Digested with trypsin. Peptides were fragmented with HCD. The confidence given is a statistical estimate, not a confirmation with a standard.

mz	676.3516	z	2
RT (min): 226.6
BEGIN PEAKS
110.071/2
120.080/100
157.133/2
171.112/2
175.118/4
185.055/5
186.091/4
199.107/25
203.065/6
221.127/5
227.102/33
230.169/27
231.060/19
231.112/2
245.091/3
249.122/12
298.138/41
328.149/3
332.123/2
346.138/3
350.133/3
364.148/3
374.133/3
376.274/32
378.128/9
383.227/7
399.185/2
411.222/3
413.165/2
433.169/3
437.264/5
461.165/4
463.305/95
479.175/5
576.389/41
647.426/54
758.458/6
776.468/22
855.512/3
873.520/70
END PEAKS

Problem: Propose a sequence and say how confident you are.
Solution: {"DDFTPEAISK(tmt)": 0.99}

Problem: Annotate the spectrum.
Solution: 120.080 is immonium F; 171.112 is int TP-CO; 199.107 is int TP; 203.065 is a2; 221.127 is int FT-CO; 227.102 is int PE; 230.169 is tag ion; 231.060 is b2; 231.112 is int FT-H2O; 249.122 is int FT; 298.138 is int PEA; 328.149 is int TPE; 346.138 is int DFT-H2O; 350.133 is a3; 364.148 is int DFT; 376.274 is y1; 378.128 is b3; 399.185 is int TPEA; 411.222 is int PEAI; 437.264 is y6(2+); 461.165 is b4-H2O; 463.305 is y2; 479.175 is b4; 576.389 is y3; 647.426 is y4; 758.458 is y5-H2O; 776.468 is y5; 855.512 is y6-H2O; 873.520 is y6

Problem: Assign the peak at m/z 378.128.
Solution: The peak at m/z 378.128 is b3: the first 3 residues (DDF), charge 1+.

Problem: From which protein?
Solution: Uncharacterized protein (CHLRE_09g392282v5, A0A2K3DE97), residues 2906 to 2915.

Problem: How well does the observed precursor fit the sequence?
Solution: A theoretical m/z of 676.3508 puts the error at +1.2 ppm.